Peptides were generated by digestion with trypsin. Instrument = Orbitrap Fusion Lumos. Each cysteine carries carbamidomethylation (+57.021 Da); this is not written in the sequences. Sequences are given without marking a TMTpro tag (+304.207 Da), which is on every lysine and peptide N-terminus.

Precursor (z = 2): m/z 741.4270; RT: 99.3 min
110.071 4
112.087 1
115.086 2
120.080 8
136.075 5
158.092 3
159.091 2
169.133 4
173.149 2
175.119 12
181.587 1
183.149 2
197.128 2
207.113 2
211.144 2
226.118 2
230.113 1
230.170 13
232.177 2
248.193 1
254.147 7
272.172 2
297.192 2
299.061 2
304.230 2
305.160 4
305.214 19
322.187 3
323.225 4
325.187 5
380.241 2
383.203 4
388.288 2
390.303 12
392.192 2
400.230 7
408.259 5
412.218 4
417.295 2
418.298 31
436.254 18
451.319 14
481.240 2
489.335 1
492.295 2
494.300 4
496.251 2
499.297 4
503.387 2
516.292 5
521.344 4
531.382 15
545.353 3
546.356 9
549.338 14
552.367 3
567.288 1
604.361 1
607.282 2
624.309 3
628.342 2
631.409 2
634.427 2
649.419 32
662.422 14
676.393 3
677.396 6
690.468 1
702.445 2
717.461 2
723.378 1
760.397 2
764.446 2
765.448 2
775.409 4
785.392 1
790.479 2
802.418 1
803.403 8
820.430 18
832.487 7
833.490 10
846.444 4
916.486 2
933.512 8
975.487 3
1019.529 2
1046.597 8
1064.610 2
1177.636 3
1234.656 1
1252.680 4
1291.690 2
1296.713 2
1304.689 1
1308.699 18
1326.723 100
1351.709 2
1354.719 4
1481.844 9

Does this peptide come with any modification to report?
None.

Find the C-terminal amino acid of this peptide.
Arginine, i.e. R.

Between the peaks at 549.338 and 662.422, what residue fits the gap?
Taking the difference yields 113.084, in agreement with leucine or isoleucine (L/I), residue mass 113.084.

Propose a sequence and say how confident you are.
MILPVGASSFR
Assignment confidence: near certain
Other possibilities: none found

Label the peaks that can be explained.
{"y1": 175.119, "y2": 322.187, "y4": 496.251, "y5": 567.288, "y6": 624.309, "y7": 723.378, "y8": 820.430, "y9": 933.512, "y10": 1046.597, "b1": 436.254, "b2": 549.338, "b3": 662.422, "y1-NH3": 158.092, "y2-NH3": 305.160, "y3-NH3": 392.192, "y6-NH3": 607.282, "y8-H2O": 802.418, "y8-NH3": 803.403, "y9-NH3": 916.486, "a1": 408.259, "a2": 521.344, "a3": 634.427, "p": 1481.844, "internal PVG": 254.147, "internal PVGA": 325.187, "internal PVGAS": 412.218, "imm R-NH3": 112.087, "imm F": 120.080, "intact tag": 305.214}

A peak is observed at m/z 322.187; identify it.
Peak m/z 322.187 -> y2: the last 2 residues (FR), charge 1+.